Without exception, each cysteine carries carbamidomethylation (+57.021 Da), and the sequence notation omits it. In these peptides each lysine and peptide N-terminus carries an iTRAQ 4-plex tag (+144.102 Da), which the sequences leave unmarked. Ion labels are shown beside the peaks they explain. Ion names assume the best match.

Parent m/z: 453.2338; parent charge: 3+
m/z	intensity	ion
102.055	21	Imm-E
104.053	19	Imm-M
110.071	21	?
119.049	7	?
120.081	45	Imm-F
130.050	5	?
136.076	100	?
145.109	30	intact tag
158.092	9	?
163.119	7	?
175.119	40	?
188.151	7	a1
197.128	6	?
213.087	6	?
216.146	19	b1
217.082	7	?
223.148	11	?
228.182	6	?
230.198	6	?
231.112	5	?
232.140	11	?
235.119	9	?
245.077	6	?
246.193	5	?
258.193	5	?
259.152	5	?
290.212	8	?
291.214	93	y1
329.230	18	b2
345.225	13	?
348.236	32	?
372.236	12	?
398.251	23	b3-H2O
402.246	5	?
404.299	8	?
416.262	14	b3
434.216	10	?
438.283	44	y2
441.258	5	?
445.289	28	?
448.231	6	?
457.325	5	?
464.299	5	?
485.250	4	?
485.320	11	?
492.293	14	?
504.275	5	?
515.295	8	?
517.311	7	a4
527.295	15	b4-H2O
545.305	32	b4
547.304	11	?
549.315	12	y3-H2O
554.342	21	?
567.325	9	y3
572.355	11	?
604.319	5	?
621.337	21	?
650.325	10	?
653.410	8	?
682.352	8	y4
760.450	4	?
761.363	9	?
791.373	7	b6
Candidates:
  ALSEMDEFK: 99%
Theoretical neutral mass: 1356.6839 Da
Mass error: -3.2 ppm
Matched intensity: 43%
Backbone bonds with an ion: 8 of 8
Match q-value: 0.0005
Protein's organism: Mus musculus
Observed mass: 1356.680 Da
Order not fixed by the main ion series: none

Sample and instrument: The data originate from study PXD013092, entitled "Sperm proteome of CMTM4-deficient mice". Species sampled: Mus musculus. Sample details: material: sperm; itraq mix: Cmtm4 knockout and wild type. The sample was digested using trypsin. Instrument used: Q Exactive.